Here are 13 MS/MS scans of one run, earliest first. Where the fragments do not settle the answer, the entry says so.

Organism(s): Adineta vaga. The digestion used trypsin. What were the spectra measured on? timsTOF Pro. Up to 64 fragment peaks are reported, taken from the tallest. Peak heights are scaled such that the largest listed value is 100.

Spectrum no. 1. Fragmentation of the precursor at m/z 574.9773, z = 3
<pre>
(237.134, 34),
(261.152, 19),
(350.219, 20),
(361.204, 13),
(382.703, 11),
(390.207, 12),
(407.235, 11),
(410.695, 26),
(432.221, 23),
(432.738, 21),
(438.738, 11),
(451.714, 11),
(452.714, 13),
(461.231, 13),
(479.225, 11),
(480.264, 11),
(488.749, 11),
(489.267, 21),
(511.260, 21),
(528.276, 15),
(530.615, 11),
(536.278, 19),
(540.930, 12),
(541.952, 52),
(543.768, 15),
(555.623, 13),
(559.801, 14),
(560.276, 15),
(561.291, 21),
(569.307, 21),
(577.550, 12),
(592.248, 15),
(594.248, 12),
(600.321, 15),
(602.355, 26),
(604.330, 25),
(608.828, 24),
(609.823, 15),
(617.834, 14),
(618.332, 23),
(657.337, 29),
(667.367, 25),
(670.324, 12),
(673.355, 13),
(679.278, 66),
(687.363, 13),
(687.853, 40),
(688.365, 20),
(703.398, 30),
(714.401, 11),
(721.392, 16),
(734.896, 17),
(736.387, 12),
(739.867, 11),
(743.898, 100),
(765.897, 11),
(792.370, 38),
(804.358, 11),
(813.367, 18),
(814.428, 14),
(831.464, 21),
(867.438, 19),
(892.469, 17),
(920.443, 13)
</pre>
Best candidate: VHLDK[Carbamidomethyl]NQQTLVENK
Probability correct: 70%
Alternatives: something unlisted (30%)
Marked peaks: b2 237.134, y2 261.152, b3 350.219, b6²⁺ 382.703, y7-H2O²⁺ 407.235, y8²⁺ 480.264, y4 489.267, y9-H2O²⁺ 528.276, y13³⁺ 541.952, b9²⁺ 561.291, p-NH3³⁺ 569.307, y5 602.355, b10-H2O²⁺ 608.828, b10²⁺ 617.834, b11²⁺ 667.367, y11²⁺ 687.363, y6 703.398, y12-H2O²⁺ 734.896, y12²⁺ 743.898, y7-NH3 814.428, y7 831.464, b7 892.469

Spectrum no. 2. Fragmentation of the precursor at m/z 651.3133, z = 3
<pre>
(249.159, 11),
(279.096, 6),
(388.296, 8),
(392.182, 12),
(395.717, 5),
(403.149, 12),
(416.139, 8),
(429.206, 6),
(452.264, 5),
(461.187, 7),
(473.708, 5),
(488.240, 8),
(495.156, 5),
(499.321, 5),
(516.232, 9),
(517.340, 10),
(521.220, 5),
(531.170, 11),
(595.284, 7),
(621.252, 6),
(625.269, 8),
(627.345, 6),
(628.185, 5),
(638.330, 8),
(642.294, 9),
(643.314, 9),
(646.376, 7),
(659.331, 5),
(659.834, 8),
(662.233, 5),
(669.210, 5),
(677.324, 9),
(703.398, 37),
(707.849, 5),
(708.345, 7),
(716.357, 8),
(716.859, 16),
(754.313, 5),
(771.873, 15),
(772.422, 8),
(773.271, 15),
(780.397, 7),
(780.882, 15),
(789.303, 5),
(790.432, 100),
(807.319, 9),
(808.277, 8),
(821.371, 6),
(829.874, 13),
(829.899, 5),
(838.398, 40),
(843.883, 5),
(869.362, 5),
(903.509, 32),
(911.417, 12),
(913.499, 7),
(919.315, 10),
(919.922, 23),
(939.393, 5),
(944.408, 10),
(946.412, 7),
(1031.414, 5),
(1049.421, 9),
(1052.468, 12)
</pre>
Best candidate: IYDQN[Deamidated]GDNQISGEEIKK
Probability correct: 70%
Alternatives: IYDQ[Deamidated]NGDNQISGEEIKK (20%)
Too few site-determining ions to place the modification firmly.
Marked peaks for the leading candidate: a2 249.159, int. YD 279.096, y3 388.296, b3 392.182, y7²⁺ 395.717, int. SGEE 403.149, int. DQN[Deamidated]G 416.139, y8²⁺ 452.264, y4-H2O 499.321, y4 517.340, y5 646.376, y12²⁺ 659.331, y12²⁺+i 659.834, y6 703.398, y13-H2O²⁺ 707.849, y13-NH3²⁺ 708.345, y13²⁺ 716.859, y14-H2O²⁺ 771.873, y7-H2O 772.422, y14²⁺ 780.882, b7-H2O 789.303, y7 790.432, b7 807.319, y15-NH3²⁺ 829.874, y15²⁺ 838.398, y8 903.509, y16-NH3²⁺ 911.417, y16²⁺ 919.922, b9-H2O 1031.414, b9 1049.421

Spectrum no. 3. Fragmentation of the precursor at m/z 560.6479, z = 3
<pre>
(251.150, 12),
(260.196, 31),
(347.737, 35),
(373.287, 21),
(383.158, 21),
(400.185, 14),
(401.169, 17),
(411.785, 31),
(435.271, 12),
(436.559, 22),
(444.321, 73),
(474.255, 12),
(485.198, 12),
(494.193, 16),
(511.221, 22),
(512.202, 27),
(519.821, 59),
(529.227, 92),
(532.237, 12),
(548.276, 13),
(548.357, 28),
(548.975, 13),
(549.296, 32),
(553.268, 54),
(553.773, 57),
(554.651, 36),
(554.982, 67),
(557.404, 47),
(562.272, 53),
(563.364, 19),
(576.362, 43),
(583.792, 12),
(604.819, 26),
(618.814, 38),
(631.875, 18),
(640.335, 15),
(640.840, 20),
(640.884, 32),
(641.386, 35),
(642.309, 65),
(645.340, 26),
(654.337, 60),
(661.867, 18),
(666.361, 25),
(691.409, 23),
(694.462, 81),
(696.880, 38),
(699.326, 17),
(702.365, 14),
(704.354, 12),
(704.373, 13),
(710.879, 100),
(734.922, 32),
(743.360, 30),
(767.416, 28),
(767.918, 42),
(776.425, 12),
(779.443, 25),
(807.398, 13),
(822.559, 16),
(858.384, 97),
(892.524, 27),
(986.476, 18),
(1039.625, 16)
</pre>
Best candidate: QT[Dehydrated]STELTDKHIALLK
Probability correct: 80%
Alternatives: QTS[Dehydrated]TELTDKHIALLK (5%); something unlisted (15%)
Too few site-determining ions to place the modification firmly.
Marked peaks for the leading candidate: int. HI 251.150, y2 260.196, y6²⁺ 347.737, y3 373.287, b4-NH3 383.158, b4 400.185, int. T[Dehydrated]STE 401.169, y7²⁺ 411.785, int. HIAL 435.271, y4 444.321, b5-H2O 511.221, b5-NH3 512.202, y9²⁺ 519.821, b5 529.227, b10-H2O²⁺ 553.268, b10-H2O²⁺+i 553.773, p-H2O³⁺ 554.651, p-NH3³⁺ 554.982, y5 557.404, b10²⁺ 562.272, y10²⁺ 576.362, b11²⁺ 618.814, y11-H2O²⁺ 631.875, y11²⁺ 640.884, y11²⁺+i 641.386, b6 642.309, b12-H2O²⁺ 645.340, b12²⁺ 654.337, y12²⁺ 691.409, y6 694.462, b13-NH3²⁺ 702.365, b13²⁺ 710.879, y13²⁺ 734.922, b7 743.360, b14²⁺ 767.416, y14-NH3²⁺ 767.918, y7 822.559, b8 858.384, b9 986.476

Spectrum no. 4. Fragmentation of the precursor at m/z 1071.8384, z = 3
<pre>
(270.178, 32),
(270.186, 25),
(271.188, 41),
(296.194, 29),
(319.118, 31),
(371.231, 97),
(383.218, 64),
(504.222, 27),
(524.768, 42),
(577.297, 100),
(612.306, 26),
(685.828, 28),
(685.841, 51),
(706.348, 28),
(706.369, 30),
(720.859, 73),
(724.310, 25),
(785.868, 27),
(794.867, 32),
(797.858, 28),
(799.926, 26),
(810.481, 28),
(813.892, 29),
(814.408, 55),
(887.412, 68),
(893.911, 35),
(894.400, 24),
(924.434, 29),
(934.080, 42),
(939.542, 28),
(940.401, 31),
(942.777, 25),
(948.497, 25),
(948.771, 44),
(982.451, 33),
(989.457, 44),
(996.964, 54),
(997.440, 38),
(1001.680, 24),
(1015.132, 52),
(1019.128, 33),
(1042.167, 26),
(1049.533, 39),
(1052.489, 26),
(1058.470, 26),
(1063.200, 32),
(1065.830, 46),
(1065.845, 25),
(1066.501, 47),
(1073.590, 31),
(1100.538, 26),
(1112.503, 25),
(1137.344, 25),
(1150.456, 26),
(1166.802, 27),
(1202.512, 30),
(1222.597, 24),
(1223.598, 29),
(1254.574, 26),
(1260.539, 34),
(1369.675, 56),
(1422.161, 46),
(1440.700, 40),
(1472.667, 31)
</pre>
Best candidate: GIVTPVKDQGQC[Carbamidomethyl]GSC[Carbamidomethyl]WAFSSTGALEGHHAR
Probability correct: 90%
Formula: C136H209N43O44S2
Marked peaks: b3 270.178, b4 371.231, y3 383.218, y10²⁺ 524.768, y5 577.297, y6 706.348, y14²⁺ 720.859, b15-NH3²⁺ 785.868, b8 810.481, y15²⁺ 813.892, b16²⁺ 887.412, y16²⁺ 893.911, y28³⁺ 1015.132, p-H2O³⁺ 1065.830, y22²⁺ 1202.512, y12 1222.597, y12+i 1223.598, b24²⁺ 1254.574, y13 1369.675, y26²⁺ 1422.161, y14 1440.700, y27²⁺ 1472.667

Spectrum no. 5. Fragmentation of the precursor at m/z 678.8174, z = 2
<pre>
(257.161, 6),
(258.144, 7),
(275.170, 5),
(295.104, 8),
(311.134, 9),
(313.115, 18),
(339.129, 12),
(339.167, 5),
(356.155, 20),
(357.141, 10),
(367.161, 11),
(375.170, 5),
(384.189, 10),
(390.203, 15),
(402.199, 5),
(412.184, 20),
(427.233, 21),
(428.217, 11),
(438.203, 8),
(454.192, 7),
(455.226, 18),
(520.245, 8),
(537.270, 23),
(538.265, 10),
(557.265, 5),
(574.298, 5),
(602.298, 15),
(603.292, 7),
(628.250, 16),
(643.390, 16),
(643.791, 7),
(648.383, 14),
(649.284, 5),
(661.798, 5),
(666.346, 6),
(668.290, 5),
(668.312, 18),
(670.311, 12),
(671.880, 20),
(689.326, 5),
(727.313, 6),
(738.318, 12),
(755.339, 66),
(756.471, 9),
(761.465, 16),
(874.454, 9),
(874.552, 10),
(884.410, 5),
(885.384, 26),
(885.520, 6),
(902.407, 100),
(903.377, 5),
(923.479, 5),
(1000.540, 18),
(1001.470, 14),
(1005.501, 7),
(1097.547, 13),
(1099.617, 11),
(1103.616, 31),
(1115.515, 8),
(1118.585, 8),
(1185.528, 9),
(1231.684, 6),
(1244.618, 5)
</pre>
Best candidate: AT[Dehydrated]SNVFSMFDQK
Probability correct: 70%
Alternatives: ATS[Dehydrated]NVFSMFDQK (15%)
Too few site-determining ions to place the modification firmly.
Marked peaks for the leading candidate: y2-H2O 257.161, y2-NH3 258.144, y2 275.170, b4-NH3 339.129, b4 356.155, int. T[Dehydrated]SNV 384.189, y3 390.203, a5 427.233, b5-NH3 438.203, b5 455.226, y4-NH3 520.245, y4 537.270, a6 574.298, b6 602.298, y5 668.312, p-NH3²⁺ 670.311, b7 689.326, y6-NH3 738.318, y6 755.339, y7-H2O 884.410, y7-NH3 885.384, y7 902.407, y8 1001.470, y9 1115.515, y10-NH3 1185.528

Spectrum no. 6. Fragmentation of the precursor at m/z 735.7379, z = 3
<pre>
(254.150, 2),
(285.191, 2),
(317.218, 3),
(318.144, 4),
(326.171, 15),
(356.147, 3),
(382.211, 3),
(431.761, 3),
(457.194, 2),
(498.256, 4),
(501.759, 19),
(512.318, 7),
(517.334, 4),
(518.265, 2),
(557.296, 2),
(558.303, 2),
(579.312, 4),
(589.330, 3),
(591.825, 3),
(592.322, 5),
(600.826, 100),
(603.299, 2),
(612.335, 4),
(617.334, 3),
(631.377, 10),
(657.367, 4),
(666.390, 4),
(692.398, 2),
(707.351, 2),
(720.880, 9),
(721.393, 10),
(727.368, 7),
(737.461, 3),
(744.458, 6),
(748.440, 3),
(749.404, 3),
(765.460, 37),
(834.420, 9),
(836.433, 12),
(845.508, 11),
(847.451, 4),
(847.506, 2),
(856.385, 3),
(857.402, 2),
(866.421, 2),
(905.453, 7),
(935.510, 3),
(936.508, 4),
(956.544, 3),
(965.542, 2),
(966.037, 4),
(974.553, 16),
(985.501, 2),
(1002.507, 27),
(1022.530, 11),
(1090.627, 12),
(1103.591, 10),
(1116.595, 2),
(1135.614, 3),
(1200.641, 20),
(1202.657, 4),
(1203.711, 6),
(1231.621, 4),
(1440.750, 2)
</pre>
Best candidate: unidentified

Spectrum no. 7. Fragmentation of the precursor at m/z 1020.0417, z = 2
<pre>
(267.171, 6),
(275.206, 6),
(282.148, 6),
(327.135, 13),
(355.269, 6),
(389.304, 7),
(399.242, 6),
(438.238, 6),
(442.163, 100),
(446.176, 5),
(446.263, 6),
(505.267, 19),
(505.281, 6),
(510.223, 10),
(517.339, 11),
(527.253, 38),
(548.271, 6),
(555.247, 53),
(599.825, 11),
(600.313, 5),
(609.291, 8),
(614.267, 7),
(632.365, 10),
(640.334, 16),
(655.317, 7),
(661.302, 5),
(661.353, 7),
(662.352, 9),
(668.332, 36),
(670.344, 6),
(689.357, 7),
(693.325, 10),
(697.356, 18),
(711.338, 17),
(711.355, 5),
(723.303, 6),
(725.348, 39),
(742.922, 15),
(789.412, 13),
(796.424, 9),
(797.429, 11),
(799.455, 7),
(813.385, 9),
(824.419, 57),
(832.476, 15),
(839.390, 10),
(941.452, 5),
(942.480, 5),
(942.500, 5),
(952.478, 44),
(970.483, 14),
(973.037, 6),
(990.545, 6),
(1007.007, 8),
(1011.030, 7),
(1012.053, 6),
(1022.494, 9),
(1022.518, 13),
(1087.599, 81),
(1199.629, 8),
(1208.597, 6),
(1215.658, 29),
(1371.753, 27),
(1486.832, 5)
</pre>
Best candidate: none found

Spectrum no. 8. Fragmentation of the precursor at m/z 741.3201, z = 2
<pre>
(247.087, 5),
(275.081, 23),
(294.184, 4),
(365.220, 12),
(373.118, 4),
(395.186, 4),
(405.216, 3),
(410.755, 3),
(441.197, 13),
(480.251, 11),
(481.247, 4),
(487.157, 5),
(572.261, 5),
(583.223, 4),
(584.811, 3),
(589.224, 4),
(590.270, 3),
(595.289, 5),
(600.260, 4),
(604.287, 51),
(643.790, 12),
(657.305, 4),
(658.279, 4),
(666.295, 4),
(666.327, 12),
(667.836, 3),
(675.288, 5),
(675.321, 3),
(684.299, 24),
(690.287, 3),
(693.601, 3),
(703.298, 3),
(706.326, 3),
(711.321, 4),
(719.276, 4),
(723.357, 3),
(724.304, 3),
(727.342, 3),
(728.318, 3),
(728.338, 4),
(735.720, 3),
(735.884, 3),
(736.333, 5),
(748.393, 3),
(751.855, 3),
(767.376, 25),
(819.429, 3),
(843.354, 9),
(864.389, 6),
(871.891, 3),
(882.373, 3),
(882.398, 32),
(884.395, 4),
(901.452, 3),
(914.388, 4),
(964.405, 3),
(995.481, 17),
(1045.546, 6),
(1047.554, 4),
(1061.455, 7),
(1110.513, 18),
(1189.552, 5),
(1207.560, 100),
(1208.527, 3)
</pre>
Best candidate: NC[Carbamidomethyl]PDLN[Deamidated]TWDAFK
Probability correct: 99%
Formula: C65H92N16O22S
Marked peaks: a2 247.087, b2 275.081, y2 294.184, y3 365.220, int. C[Carbamidomethyl]PD 373.118, int. PDLN[Deamidated] 441.197, y4 480.251, b4 487.157, b5-NH3 583.223, y10-H2O²⁺ 595.289, y10²⁺ 604.287, y5 666.327, y11-H2O²⁺ 675.288, y11²⁺ 684.299, y6 767.376, y7-H2O 864.389, y7 882.398, y8 995.481, y9 1110.513, y10-H2O 1189.552, y10 1207.560

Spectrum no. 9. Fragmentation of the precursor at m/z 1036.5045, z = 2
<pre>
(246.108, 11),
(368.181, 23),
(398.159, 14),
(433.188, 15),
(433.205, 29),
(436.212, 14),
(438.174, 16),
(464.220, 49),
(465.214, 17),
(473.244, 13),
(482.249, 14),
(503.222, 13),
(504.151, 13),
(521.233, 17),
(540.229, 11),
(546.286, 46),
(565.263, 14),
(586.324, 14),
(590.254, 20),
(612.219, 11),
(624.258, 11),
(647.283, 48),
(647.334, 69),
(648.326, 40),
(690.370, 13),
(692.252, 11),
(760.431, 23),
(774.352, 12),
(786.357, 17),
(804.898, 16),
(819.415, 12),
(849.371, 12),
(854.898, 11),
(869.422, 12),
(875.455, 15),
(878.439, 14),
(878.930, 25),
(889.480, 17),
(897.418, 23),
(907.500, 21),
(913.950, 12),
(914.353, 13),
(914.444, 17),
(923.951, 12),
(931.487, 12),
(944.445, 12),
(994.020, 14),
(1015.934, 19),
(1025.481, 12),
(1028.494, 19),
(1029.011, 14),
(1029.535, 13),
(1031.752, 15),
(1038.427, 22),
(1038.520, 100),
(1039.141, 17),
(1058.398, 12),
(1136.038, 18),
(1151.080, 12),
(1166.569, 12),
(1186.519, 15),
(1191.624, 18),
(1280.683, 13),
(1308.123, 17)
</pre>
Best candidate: TGSAFGSGTDANVFITLNGDK
Probability correct: 75%
Alternatives: something unlisted (25%)
Marked peaks: b3 246.108, y4 433.205, b5 464.220, b6-H2O 503.222, b6 521.233, y5 546.286, b7-H2O 590.254, b8-H2O 647.283, y6 647.334, y7 760.431, y16²⁺ 804.898, y17-H2O²⁺ 869.422, y17²⁺ 878.439, y8-H2O 889.480, y8 907.500, y18²⁺ 913.950, y18²⁺+i 914.444, y11 1191.624

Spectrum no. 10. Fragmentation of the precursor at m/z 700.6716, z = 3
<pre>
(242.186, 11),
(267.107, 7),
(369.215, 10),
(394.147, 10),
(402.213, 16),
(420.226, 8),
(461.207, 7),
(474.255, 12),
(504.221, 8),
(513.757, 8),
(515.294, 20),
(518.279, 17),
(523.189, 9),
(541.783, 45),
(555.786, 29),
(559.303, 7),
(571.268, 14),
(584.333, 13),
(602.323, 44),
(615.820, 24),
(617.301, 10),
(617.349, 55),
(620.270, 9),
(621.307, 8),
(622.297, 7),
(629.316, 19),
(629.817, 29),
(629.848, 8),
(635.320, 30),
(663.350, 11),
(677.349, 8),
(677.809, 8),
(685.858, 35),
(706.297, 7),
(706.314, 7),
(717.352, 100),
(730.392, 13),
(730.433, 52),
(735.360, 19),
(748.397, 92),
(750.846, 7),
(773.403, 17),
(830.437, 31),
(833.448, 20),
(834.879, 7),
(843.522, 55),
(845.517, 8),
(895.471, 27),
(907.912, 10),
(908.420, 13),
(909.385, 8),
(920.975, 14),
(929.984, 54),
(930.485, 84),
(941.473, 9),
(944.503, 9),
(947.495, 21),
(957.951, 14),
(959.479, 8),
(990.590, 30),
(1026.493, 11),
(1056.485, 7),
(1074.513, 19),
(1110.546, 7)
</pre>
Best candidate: no reliable match

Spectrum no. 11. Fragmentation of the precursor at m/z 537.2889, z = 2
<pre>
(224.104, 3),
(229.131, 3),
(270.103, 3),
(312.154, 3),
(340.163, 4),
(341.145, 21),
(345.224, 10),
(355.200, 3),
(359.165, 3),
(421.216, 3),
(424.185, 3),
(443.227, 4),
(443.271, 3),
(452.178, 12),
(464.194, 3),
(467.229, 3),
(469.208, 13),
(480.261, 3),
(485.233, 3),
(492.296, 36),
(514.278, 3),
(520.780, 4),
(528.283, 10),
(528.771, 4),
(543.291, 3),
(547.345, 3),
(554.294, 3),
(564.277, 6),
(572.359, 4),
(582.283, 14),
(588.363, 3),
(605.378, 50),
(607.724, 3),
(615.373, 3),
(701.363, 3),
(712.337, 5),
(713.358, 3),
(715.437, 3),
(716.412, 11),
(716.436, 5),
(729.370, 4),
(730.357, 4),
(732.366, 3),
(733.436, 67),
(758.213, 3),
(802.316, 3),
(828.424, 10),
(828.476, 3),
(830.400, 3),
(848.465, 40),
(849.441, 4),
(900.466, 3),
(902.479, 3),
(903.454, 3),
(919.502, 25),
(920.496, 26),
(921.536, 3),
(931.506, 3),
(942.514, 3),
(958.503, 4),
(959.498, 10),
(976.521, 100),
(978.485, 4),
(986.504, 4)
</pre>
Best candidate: PGADQLFVAR
Probability correct: 99%
Formula: C48H76N14O14
Marked peaks: y2-NH3 229.131, b4 341.145, y3 345.224, b5-NH3 452.178, b5 469.208, y4 492.296, p-H2O²⁺ 528.283, p-NH3²⁺ 528.771, a6 554.294, b6-H2O 564.277, b6 582.283, y5 605.378, b7-NH3 712.337, y6-NH3 716.412, y6 733.436, b8 828.424, y7 848.465, y8-NH3 902.479, y8 919.502, y9-H2O 958.503, y9-NH3 959.498, y9 976.521

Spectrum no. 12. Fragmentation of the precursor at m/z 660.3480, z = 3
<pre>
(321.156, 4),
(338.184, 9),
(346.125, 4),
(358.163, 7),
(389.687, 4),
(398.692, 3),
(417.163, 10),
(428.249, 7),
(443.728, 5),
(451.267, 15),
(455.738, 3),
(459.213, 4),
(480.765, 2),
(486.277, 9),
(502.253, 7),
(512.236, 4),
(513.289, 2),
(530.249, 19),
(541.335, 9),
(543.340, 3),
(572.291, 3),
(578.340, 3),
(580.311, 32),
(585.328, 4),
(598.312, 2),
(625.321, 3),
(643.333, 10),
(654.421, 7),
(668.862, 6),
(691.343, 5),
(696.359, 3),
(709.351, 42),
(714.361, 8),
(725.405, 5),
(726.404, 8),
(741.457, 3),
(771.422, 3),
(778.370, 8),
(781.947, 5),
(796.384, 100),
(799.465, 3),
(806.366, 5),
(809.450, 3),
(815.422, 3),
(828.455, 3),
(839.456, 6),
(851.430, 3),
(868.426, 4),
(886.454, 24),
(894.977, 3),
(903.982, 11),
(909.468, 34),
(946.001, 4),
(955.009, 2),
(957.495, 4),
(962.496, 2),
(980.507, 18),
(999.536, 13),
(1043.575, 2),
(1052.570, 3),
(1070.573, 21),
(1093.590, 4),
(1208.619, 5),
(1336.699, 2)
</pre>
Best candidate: ATEN[Deamidated]ILKDIALSEELYR
Probability correct: 99%
Formula: C87H143N21O31
Marked peaks: y2-NH3 321.156, y2 338.184, int. TEN[Deamidated] 346.125, int. EN[Deamidated]I 358.163, y6-H2O²⁺ 389.687, y6²⁺ 398.692, b4 417.163, int. KDIA 428.249, b8²⁺ 443.728, y3 451.267, a5 502.253, b5-H2O 512.236, b5 530.249, y4 580.311, b6-H2O 625.321, b6 643.333, y11²⁺ 668.862, y5-H2O 691.343, y5 709.351, y12²⁺ 725.405, b7 771.422, y6-H2O 778.370, y13²⁺ 781.947, y6 796.384, y14²⁺ 839.456, b8 886.454, y15-H2O²⁺ 894.977, y15²⁺ 903.982, y7 909.468, y16-NH3²⁺ 946.001, y8-H2O 962.496, y8 980.507, b9 999.536, b10-H2O 1052.570, b10 1070.573, y9 1093.590, y10 1208.619, y11 1336.699

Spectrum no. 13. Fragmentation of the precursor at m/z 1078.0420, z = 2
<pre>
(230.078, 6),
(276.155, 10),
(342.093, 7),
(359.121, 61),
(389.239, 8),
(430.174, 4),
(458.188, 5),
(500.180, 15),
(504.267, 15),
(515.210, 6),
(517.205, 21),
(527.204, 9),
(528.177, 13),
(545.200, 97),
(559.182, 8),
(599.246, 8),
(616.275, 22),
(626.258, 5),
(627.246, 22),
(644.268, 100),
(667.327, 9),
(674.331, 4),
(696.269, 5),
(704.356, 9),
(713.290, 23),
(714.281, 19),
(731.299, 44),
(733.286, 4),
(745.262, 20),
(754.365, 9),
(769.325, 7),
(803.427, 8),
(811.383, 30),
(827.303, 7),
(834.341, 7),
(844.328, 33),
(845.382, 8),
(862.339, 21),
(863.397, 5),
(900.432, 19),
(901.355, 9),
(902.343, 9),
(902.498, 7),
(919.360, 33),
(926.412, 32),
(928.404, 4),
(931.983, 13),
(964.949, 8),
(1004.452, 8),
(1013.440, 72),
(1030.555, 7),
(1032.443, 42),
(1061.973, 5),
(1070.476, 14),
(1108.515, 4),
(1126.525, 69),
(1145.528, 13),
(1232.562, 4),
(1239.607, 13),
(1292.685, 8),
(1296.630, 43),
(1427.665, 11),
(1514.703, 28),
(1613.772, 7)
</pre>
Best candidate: EYPSWTVYVQVVTNE[Methyl]QAK
Probability correct: 35%
Alternatives: something unlisted (65%)
Marked peaks: y6 704.356, y7 803.427, b7-H2O 845.382, b7 863.397, y8 902.498, y16²⁺ 931.983, y9 1030.555, y11 1292.685